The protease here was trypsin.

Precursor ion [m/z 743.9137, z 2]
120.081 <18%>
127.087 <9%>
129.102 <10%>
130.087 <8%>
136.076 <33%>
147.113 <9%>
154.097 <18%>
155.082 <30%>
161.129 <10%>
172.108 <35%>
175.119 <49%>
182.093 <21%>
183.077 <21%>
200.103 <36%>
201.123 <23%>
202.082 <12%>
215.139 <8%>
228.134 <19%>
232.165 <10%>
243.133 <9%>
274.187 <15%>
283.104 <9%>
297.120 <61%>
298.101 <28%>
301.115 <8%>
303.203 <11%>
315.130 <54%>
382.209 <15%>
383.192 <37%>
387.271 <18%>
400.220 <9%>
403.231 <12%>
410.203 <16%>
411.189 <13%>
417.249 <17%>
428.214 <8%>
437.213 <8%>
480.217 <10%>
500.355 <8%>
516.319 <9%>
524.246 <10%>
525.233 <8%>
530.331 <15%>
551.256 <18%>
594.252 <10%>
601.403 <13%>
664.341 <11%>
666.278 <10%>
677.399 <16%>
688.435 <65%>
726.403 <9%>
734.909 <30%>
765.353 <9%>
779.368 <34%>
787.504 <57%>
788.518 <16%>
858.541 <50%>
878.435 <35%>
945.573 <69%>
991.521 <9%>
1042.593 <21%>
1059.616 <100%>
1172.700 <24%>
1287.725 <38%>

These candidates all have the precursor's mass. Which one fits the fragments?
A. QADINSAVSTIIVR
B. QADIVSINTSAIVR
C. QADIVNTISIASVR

A: QADINSAVSTIIVR.

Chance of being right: 99%
Peak annotations: 175.119 y1 | 274.187 y2 | 387.271 y3 | 500.355 y4 | 601.403 y5 | 688.435 y6 | 787.504 y7 | 858.541 y8 | 945.573 y9 | 1059.616 y10 | 1172.700 y11 | 1287.725 y12 | 200.103 b2 | 315.130 b3 | 428.214 b4 | 1042.593 y10-NH3 | 182.093 b2-H2O | 183.077 b2-NH3 | 297.120 b3-H2O | 298.101 b3-NH3 | 410.203 b4-H2O | 411.189 b4-NH3 | 524.246 b5-H2O | 525.233 b5-NH3 | 172.108 a2 | 400.220 a4 | 734.909 precursor-H2O++ | 202.082 internal-NS | 215.139 internal-TI | 228.134 internal-IN